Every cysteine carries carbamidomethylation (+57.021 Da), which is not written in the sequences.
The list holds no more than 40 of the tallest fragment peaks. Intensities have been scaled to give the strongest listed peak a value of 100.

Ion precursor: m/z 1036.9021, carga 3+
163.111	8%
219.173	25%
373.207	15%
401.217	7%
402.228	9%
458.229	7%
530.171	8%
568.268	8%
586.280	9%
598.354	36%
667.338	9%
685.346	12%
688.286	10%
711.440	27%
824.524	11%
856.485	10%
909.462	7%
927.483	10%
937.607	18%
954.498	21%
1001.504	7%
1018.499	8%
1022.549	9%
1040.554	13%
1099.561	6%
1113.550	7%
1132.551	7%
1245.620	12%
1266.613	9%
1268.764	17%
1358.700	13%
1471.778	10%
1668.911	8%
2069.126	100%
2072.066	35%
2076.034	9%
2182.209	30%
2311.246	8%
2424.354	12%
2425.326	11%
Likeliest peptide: VAEGTQVLELPFK[Formyl]GDDITMVLILPKPEK (prob. 35%) / other (prob. 65%)
Measured neutral mass: 3107.684 Da
Identified fragments: 2069.126 y18, 598.354 y5, 2182.209 y19, 711.440 y6, 937.607 y8, 1268.764 y11, 373.207 y3, 1040.554 b10, 685.346 b7, 2424.354 y21, 824.524 y7, 927.483 b9, 667.338 b7-H2O, 586.280 b6, 1022.549 b10-H2O, 1668.911 y15, 2311.246 y20, 568.268 b6-H2O, 458.229 b5, 401.217 int PFK[Formyl], 909.462 b9-H2O

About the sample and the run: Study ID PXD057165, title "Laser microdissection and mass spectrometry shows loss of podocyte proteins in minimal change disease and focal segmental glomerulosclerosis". Organism(s): Homo sapiens. FFPE kidney sections on PEN slides, deparaffinized; glomeruli laser-microdissected; proteins extracted by heating at 98°C in Tris/zwittergent, reduced with TCEP, alkylated with iodoacetamide, digested with trypsin/LysC; label-free LC-MS/MS on Q Exactive. Conditions of this sample: material: kidney glomeruli (laser-microdissected, FFPE biopsy); clinical group: primary focal segmental glomerulosclerosis. The proteins had been digested by trypsin. Measured on Q Exactive.